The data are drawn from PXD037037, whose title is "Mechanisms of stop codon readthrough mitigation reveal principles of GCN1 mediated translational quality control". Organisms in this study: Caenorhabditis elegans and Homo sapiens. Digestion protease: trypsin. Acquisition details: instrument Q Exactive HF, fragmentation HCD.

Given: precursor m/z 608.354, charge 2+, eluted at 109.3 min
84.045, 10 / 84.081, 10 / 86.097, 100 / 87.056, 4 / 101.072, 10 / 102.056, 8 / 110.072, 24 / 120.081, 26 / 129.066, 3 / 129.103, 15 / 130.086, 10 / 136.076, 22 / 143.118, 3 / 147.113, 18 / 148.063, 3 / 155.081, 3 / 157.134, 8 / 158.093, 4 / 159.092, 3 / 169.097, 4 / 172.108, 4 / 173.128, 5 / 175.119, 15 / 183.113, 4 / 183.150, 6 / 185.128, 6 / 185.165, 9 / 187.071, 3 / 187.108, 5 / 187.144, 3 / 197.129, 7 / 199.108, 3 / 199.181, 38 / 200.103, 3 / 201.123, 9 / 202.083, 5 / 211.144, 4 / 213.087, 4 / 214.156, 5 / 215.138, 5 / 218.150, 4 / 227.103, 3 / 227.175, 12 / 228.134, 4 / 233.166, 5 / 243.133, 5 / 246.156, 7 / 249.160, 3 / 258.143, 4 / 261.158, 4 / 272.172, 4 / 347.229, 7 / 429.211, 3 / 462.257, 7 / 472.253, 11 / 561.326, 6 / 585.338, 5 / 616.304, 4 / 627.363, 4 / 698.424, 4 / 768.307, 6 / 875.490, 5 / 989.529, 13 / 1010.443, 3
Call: LLNSNLVDSLK (confidence 99%)
Modified residues: none; Monoisotopic mass: 1214.6871 Da; Cleavages seen: 6 of 10; Protein: glucuronosyltransferase (ugt-57, Q19082); Protein's organism: Caenorhabditis elegans; Measured neutral mass: 1214.693 Da
Explained peaks: 147.113 [y1+], 347.229 [y3+], 462.257 [y4+], 561.326 [y5+], 875.490 [y8+], 989.529 [y9+], 227.175 [b2+], 129.103 [y1-H2O+], 130.086 [y1-NH3+], 199.181 [a2+], 429.211 [int LNSN], 84.081 [imm(K-NH3)], 86.097 [imm(L/I)], 87.056 [imm(N)]